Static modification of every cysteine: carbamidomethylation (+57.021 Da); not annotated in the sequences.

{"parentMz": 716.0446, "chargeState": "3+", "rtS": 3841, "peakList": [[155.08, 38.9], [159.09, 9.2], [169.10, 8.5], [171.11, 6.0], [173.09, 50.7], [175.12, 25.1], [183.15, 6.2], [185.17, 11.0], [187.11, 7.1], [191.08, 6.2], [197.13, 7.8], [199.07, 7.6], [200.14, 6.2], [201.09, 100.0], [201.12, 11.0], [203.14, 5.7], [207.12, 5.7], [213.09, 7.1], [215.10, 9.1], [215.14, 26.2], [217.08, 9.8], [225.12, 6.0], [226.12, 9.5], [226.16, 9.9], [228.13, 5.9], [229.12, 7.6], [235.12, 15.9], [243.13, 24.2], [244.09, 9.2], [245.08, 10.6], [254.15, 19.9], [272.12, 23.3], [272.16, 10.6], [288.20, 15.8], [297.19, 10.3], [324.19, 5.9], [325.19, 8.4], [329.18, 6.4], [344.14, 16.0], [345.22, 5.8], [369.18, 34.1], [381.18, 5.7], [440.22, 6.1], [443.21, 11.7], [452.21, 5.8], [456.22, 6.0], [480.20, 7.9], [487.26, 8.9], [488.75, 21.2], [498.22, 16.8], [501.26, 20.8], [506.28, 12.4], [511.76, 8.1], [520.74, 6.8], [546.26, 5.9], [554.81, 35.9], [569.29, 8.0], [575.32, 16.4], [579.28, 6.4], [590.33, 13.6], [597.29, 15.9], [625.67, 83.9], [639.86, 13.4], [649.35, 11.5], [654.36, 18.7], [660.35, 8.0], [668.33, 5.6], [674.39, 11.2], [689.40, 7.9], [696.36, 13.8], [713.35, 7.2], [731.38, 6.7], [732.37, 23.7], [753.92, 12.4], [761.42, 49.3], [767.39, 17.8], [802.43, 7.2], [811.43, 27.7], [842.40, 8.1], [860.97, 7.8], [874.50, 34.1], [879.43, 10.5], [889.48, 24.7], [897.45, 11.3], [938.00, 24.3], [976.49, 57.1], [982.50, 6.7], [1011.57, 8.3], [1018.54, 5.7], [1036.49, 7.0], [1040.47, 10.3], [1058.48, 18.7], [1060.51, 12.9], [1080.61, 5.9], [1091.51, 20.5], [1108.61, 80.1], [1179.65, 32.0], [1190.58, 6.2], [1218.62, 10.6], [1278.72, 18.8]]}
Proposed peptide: AEAPGVDEVVAPHLSVTEAVR
Confidence: 0.99
Lower-ranked matches: none
Modifications: none
Monoisotopic mass: 2145.1066 Da
Error: +2.5 ppm
Protein: Nucleoside triphosphate pyrophosphatase (MXAN_1986, Q1DAV2)
Position in protein: 26-46
What each peak is:
ion	m/z
int. PG	155.08
int. AP	169.10
int. VA	171.11
a2	173.09
y1	175.12
int. SV	187.11
b2	201.09
int. LS	201.12
int. PH-CO	207.12
int. VD	215.10
int. DE-CO	217.08
int. APG	226.12
int. EV	229.12
int. PH	235.12
int. DE	245.08
int. PGV	254.15
b3	272.12
int. APGV	325.19
y6-NH3++	329.18
int. VDE	344.14
y3	345.22
b4	369.18
int. VDEV	443.21
int. PGVDE	498.22
y9++	506.28
y10++	554.81
y5	575.32
y11++	590.33
int. PGVDEV	597.29
y18+++	625.67
y12++	639.86
y19+++	649.35
y6	674.39
y13++	689.40
y14++	753.92
y7	761.42
y15-H2O++	802.43
y15++	811.43
y16++	860.97
y8	874.50
y17++	889.48
y18++	938.00
y10	1108.61
y11	1179.65
y12	1278.72

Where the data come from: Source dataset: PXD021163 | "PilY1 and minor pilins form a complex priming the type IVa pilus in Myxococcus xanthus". Derived from Myxococcus xanthus DK 1622. The sample: strain: DK1622 derivative. Digested with trypsin. Tandem mass spectra were obtained on Q Exactive.